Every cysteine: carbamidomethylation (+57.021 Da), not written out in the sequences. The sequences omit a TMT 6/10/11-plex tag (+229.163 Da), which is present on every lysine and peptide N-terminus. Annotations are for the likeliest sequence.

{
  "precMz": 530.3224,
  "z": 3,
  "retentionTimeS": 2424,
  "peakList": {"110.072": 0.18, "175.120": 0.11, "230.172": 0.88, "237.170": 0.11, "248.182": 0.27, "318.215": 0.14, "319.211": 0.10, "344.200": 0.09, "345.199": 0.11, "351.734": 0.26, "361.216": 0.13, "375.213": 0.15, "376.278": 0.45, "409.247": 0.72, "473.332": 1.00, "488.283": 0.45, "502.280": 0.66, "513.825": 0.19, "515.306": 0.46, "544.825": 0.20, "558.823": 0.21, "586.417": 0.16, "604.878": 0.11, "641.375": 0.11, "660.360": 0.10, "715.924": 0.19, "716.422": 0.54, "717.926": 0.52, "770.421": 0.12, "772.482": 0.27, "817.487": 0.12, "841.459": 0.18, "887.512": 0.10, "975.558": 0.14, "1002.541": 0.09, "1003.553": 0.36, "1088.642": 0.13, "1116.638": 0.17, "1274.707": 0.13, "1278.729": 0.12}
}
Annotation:
230.172	tag ion
237.170	y2++
351.734	b2++
376.278	y1
409.247	b3++
473.332	y2
502.280	b5++
558.823	b6++
586.417	y3
772.482	y5
817.487	b3
887.512	y6
975.558	a5
1002.541	y7
1003.553	b5
1088.642	a6
1116.638	b6
Candidate peptides:
#1 KDDGELPK (99%)
Mods: only the fixed ones; Molecular formula: C62[13C]12H124N13[15N]3O21; Precursor mass error: +0.8 ppm; Intensity explained: 55%; Backbone bonds with an ion: 6 of 7; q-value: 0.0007; Residues whose order the peaks leave open: G4-E5

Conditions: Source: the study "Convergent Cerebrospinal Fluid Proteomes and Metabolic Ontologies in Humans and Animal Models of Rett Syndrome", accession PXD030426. Species listed for the study: Homo sapiens and Rattus norvegicus. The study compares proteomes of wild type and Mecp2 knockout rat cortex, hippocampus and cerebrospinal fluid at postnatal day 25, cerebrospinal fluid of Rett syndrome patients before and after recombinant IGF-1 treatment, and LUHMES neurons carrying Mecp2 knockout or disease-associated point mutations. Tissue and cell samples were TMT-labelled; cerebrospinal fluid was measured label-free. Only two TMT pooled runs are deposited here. Proteins were proteolysed with trypsin. Which instrument and fragmentation? Orbitrap Fusion Lumos and HCD.